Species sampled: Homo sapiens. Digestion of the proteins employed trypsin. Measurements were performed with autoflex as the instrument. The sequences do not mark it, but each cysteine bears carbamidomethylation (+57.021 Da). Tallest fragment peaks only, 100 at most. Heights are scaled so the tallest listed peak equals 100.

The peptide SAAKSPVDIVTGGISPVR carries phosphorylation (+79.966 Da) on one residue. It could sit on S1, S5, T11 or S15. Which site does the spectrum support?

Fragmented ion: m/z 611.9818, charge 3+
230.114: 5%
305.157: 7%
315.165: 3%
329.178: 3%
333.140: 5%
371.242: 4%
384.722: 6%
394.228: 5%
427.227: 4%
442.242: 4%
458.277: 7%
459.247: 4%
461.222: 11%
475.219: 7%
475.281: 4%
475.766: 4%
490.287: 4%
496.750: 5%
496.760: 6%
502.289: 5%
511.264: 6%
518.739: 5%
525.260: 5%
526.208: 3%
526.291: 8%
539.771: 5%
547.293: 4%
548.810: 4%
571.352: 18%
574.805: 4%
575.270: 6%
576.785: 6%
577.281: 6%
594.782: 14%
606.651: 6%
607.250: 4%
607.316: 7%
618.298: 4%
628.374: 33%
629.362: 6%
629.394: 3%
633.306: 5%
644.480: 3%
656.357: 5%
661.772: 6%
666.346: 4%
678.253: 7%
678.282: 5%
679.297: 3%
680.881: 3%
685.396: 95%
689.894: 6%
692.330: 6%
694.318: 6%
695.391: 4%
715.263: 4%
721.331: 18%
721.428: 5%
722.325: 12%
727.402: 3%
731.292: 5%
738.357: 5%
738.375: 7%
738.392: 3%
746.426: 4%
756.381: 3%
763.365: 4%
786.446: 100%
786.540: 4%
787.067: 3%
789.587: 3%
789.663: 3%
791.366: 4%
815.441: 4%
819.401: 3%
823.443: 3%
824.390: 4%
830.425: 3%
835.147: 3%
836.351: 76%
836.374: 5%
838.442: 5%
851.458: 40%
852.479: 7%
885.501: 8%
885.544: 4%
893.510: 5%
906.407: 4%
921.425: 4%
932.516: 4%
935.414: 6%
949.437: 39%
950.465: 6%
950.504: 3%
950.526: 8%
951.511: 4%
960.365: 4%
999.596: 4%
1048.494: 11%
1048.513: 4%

The modified site is S5, giving SAAKS(ph)PVDIVTGGISPVR. Agreement with b3 at 230.114 and y16(2+) at 838.442 is found for S5 but not for S1. Putting the modification on S5 matches y8 at 786.446, b8 at 836.351 and b9 at 949.437; putting it on T11 does not. A modification at S5 accounts for y7 at 685.396, y8 at 786.446 and b8 at 836.351, whereas one at S15 does not.

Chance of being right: 0.98
Annotation: 786.446 is y8; 685.396 is y7; 836.351 is b8; 851.458 is b9-H3PO4; 949.437 is b9; 628.374 is y6; 571.352 is y5; 721.331 is b7; 594.782 is b12-H2O(2+); 526.291 is b11-H3PO4(2+); 885.501 is y9; 950.526 is b10-H3PO4; 738.375 is b8-H3PO4; 458.277 is y4; 475.219 is b9(2+); 575.270 is b11(2+); 689.894 is y14-H3PO4(2+); 384.722 is y8-H2O(2+); 230.114 is b3; 838.442 is y16(2+); 371.242 is y3; 475.766 is b10-H3PO4(2+); 1048.513 is b10; 548.810 is y11-NH3(2+); 427.227 is b5-H3PO4; 830.425 is b17(2+); 315.165 is int VTGG